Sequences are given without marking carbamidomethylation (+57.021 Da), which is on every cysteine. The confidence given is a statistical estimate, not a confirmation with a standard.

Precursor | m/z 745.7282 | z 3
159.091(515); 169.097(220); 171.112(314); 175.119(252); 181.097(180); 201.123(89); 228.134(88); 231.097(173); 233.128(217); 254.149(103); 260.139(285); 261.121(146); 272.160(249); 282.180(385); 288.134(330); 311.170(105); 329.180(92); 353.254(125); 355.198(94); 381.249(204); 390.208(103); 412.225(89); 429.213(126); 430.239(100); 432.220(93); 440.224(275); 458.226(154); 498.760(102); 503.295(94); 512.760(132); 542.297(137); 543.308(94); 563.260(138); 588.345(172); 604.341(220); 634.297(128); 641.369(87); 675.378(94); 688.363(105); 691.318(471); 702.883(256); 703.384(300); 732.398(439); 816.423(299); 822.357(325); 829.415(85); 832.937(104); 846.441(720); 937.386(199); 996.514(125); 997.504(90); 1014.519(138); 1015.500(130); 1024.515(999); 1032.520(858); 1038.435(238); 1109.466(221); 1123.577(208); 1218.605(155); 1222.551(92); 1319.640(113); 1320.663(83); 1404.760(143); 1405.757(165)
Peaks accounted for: 175.119 y1, 228.134 b3, 282.180 internal PAI, 311.170 b4-H2O, 329.180 b4, 381.249 internal PAIV, 429.213 internal PYPA, 458.226 b5, 512.760 y10²⁺, 542.297 internal PYPAI, 588.345 y6, 641.369 internal PYPAIV, 702.883 y14²⁺, 703.384 y14²⁺ 13C, 832.937 y16²⁺, 1024.515 y10, 1123.577 y11, 1404.760 y14, 1405.757 y14 13C
Candidate: AGVTELPYPAIVPHSDGSGVIR
Estimated probability: 90%
PTMs: none
Chemical formula: C100H159N27O31
Theoretical neutral mass: 2234.1695 Da
Explained intensity: 30%
Backbone bonds with an ion: 9 of 21
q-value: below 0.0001
Protein match: Oxidoreductase, zinc-binding dehydrogenase family (SPO0616, Q5LVS9)
Protein positions: 53-74
Protein's organism: Ruegeria pomeroyi
Observed mass: 2234.163 Da
Another precursor seems to contribute: IPSAVGYQPTLATDMGAMQER, charge 3, m/z 746.03; its peaks: 432.220 y3, 563.260 y4, 634.297 y5, 688.363 b7, 691.318 y6, 816.423 b8, 822.357 y7, 937.386 y8, 1014.519 b10, 1038.435 y9, 1109.466 y10, 1222.551 y11

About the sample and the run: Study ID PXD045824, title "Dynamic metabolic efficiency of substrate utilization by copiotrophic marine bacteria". The study's record names Alteromonas macleodii and Ruegeria pomeroyi DSS-3. Recorded for this sample: strain: DSS-3; material: cells; medium: acetate. Cleavage enzyme: trypsin. Analysis was carried out on Orbitrap Fusion.